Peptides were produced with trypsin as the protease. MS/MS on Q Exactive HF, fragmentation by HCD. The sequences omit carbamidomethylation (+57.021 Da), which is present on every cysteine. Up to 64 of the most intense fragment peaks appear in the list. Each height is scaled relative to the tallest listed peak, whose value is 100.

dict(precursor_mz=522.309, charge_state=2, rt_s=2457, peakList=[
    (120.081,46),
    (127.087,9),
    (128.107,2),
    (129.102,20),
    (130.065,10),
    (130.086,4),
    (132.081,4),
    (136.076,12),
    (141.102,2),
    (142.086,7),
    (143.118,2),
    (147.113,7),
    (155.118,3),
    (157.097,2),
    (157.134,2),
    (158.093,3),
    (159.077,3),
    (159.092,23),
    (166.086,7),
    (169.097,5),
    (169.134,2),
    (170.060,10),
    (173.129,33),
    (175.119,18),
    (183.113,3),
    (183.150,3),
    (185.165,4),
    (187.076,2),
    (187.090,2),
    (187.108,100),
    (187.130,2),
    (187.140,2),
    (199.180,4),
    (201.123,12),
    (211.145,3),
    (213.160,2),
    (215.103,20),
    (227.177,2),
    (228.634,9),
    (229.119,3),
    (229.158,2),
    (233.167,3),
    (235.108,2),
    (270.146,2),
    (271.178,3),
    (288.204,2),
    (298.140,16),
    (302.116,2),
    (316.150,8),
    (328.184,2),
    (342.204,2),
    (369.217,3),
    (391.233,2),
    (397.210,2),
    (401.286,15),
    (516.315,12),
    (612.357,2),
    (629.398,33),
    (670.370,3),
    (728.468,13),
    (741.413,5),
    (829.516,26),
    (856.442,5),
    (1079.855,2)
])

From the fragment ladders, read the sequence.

A neutral mass of 1042.603 Da follows from the precursor at m/z 522.309 with charge 2+.

y ladder, read from the C-terminal end, beginning with water plus a proton (19.018):
y1 175.119: +156.101 = R
y2 288.204: +113.085 = L/I
y3 401.286: +113.082 = L/I
y4 516.315: +115.029 = D
y5 629.398: +113.083 = L/I
y6 728.468: +99.070 = V
y7 829.516: +101.048 = T
Intact peptide (MH+) less the final y ion: 214.09 = a gap that could be D + V

b series, read from the N-terminus, starting from a proton (1.007):
b2 215.103: +214.096 = a gap that could be D + V
b3 316.150: +101.047 = T

Sequence with mass gaps: {214.096}TVLDLLR. Mass does not tell L from I, so L stands for either.

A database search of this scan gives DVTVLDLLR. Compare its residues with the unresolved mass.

The gap of 214.096 is DV, calculated 214.095.
Peptide mass: 1042.602 Da (calculated).

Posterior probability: 99%
Assigned peaks: y1-NH3 158.093, internal VT-CO 173.129, y1 175.119, internal VT-H2O 183.113, internal VL-CO 185.165, a2 187.108, internal LL-CO 199.180, internal VT 201.123, internal VL 213.160, b2 215.103, internal LL 227.177, internal LD 229.119, y2-NH3 271.178, y2 288.204, b3-H2O 298.140, b3 316.150, internal LDL 342.204, b4-H2O 397.210, y3 401.286, y4 516.315, y5 629.398, y6 728.468, y7 829.516